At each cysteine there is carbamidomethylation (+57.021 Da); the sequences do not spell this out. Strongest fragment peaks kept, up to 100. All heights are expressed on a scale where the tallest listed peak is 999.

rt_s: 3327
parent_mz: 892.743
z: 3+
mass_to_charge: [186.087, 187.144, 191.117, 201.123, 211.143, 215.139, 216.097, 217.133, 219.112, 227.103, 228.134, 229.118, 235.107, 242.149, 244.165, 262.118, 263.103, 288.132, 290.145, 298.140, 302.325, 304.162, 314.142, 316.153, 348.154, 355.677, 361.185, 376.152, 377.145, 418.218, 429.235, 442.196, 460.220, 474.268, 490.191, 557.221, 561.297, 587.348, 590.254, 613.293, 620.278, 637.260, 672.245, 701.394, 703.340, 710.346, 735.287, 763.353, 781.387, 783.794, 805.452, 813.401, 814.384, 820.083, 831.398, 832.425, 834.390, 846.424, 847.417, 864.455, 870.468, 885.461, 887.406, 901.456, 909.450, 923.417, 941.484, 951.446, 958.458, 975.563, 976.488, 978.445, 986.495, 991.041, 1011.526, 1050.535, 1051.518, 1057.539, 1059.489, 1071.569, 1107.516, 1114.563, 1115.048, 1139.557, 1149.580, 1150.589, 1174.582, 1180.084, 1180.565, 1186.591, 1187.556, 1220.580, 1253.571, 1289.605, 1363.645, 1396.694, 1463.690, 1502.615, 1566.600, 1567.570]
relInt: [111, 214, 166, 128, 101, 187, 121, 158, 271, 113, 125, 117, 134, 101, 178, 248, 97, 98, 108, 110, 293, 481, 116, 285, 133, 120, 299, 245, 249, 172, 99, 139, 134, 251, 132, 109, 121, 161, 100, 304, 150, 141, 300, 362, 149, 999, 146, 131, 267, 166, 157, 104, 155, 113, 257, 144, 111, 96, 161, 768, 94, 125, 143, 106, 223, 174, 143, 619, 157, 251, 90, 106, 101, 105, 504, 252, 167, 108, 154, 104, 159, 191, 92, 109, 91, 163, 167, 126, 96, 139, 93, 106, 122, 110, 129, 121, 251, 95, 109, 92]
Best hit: AFADGQLQPASADDDYFYNLLADR
Estimated probability: 99%
Mods: none; Theoretical neutral mass: 2675.2140 Da; Backbone bonds with an ion: 13 of 23; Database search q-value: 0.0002; Order not shown by the fragments: A1-F2, D4-Q6, P9-D14, A22-R24
What each peak is:
y3: 361.185
y4: 474.268
y5: 587.348
y6: 701.394
y7: 864.455
y8: 1011.526
y9: 1174.582
y10: 1289.605
y16++: 923.417
b2: 219.112
b3: 290.145
b6: 590.254
b7: 703.340
b8: 831.398
b15: 1502.615
y7-NH3: 847.417
y17-H2O++: 978.445
b8-H2O: 813.401
b8-NH3: 814.384
b12-H2O: 1139.557
a2: 191.117
int PASADD: 557.221

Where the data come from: Sample source (organism): Giardia duodenalis assemblage B. The study tests how stable transfection with a plasmid expressing a foreign gene (E. coli glucuronidase A, GusA, with a puromycin resistance marker) changes the whole proteome of Giardia lamblia WBC6 trophozoites. Untransfected and GusA-transfected trophozoites were compared by label-free shotgun proteomics with three biological replicates each and three repeat injections. Sample details: strain: WBC6; material: trophozoites; genotype: wild type (untransfected); medium: modified TYI-S-33. The protease here was trypsin. Tandem mass spectra were obtained on Q Exactive HF by means of HCD fragmentation.